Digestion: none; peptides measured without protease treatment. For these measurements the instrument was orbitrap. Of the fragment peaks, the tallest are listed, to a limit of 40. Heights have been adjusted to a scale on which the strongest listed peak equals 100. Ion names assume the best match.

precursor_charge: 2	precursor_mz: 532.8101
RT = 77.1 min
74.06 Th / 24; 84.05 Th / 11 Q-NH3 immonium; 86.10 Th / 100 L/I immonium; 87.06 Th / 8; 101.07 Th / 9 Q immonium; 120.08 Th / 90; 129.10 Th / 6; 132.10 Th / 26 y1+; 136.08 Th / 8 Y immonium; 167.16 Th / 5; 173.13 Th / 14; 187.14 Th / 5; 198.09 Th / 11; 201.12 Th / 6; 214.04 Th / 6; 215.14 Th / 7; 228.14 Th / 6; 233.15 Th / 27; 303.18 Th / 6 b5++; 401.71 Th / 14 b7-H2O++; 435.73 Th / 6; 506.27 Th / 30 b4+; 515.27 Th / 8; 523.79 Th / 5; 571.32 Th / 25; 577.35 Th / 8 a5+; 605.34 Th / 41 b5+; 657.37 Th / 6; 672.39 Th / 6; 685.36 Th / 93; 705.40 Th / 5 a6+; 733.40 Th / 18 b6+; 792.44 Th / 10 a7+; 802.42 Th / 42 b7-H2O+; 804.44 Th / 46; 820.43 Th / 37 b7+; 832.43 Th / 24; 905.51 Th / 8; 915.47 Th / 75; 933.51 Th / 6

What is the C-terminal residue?
The residue is leucine or isoleucine (L/I).

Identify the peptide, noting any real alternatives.
RYSVVQSLL, probability 99%